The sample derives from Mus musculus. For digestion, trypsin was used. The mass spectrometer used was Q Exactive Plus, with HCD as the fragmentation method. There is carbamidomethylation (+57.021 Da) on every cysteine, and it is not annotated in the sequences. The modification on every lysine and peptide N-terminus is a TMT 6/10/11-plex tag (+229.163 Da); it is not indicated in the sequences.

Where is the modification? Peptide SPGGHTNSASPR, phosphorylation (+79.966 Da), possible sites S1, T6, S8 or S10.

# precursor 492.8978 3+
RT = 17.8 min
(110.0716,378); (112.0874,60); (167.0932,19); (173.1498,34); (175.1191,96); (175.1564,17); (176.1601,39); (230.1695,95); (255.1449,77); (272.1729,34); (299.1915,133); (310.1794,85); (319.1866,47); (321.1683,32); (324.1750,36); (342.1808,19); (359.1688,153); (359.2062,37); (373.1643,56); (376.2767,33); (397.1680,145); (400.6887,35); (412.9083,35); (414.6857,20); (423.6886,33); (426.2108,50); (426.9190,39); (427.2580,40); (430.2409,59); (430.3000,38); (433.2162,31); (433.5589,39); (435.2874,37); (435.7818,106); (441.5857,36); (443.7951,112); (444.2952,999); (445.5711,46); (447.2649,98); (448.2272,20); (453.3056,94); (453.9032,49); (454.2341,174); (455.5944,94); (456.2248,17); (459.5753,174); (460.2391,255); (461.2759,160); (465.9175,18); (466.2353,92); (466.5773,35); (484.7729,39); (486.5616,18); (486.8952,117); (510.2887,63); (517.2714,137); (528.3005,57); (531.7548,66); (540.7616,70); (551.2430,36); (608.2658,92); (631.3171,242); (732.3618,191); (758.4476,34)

site: S1 | peptide: S(+79.97)PGGHTNSASPR. Compatible with b(1) at 397.1680, b(4) at 608.2658 and y(7) at 732.3618: S1. Not compatible: T6. There is a fit between b(1) at 397.1680, y(6) at 631.3171 and y(7) at 732.3618 and S1, and none between b(1) at 397.1680, y(6) at 631.3171 and y(7) at 732.3618 and S8. b(1) at 397.1680, y(6) at 631.3171 and y(7) at 732.3618 can be matched with the modification on S1, but not with it on S10.

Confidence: very high, 99%
Assigned peaks: 110.0716 = imm H | 460.2391 = precursor-H3PO4(3+) | 631.3171 = y(6) | 732.3618 = y(7) | 397.1680 = b(1) | 517.2714 = y(5) | 486.8952 = precursor-H2O(3+) | 175.1191 = y(1) | 230.1695 = tag ion | 608.2658 = b(4) | 255.1449 = y(2)-NH3 | 540.7616 = y(11)(2+) | 531.7548 = y(11)-H2O(2+) | 510.2887 = b(4)-H3PO4 | 112.0874 = imm R-NH3 | 430.2409 = y(4) | 373.1643 = b(5)(2+) | 426.2108 = y(8)-H2O(2+) | 359.2062 = y(3) | 551.2430 = b(3) | 324.1750 = b(5)-H3PO4(2+) | 272.1729 = y(2) | 423.6886 = b(6)(2+) | 414.6857 = b(6)-H2O(2+) | 342.1808 = y(3)-NH3